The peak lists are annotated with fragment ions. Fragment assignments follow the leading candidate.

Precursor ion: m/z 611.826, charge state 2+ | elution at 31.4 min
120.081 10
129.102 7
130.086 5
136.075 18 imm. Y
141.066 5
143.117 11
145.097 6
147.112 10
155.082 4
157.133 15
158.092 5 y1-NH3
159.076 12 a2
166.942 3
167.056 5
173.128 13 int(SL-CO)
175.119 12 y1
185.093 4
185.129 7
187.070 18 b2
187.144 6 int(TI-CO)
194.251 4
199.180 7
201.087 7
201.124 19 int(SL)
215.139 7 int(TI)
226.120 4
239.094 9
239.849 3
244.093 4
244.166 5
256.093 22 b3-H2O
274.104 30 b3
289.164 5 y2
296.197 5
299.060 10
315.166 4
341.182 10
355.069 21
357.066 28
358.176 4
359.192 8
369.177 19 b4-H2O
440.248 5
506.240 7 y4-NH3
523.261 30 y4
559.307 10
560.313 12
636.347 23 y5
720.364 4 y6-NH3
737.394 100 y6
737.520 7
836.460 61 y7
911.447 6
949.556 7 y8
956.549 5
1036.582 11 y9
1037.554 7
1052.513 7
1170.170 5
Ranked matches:
- GESLVTIYANR, 0.99
Modifications: none
Molecular formula: C53H87N15O18
Calculated monoisotopic mass: 1221.6354 Da
Neutral mass: 1221.637 Da

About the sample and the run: enzyme=trypsin. Mass spectrometer Q Exactive HF, fragmentation HCD.